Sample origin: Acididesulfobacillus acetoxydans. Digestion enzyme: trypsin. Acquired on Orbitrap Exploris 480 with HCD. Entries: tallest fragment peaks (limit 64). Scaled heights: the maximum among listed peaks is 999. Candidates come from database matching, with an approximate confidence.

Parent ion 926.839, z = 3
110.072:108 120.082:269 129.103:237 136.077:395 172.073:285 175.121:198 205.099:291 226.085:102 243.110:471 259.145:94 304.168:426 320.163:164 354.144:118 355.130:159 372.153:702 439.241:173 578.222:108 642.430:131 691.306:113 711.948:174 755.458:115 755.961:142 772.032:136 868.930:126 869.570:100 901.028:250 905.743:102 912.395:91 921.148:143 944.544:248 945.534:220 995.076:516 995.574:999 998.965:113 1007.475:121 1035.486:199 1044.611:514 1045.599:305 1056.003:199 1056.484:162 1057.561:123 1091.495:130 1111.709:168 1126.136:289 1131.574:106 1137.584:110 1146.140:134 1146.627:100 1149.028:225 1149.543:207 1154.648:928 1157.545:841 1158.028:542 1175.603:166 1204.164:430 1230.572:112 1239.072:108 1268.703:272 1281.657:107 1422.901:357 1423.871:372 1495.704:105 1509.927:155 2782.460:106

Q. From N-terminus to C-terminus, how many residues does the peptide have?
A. Its length is 27 residues.

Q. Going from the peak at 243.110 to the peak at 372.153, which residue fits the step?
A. The separation is 129.043, consistent with glutamate (E) at residue mass 129.043.

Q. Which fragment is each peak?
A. 175.121: y1 +R, 642.430: y6, 869.570: y8 +NI, 1111.709: y10 +NK, 1422.901: y13 +PTL, 711.948: y13(2+), 1509.927: y14 +S, 755.458: y14(2+), 901.028: y17(2+) +GSF, 944.544: y18(2+) +S, 995.076: y19(2+) +T, 1044.611: y20(2+) +V, 1126.136: y21(2+) +Y, 1154.648: y22(2+) +G, 1204.164: y23(2+) +V, 1268.703: y24(2+) +E, 172.073: b2 +NG, 243.110: b3 +A, 372.153: b4 +E, 691.306: b7 +VGY, 1035.486: b11, 1146.140: y22-17(2+), 226.085: b3-17, 354.144: b4-18, 355.130: b4-17, 921.148: precursor-17(3+), 320.163: internal-VGY, 120.082: immonium F, 136.077: immonium Y, 755.961: y14(2+) isotope, 995.574: y19(2+) isotope

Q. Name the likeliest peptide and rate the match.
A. NGAEVGYVTSGSFSPTLNKNIALALVR (high, 99%)

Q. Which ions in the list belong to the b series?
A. b2, b3, b4, b7 and b11.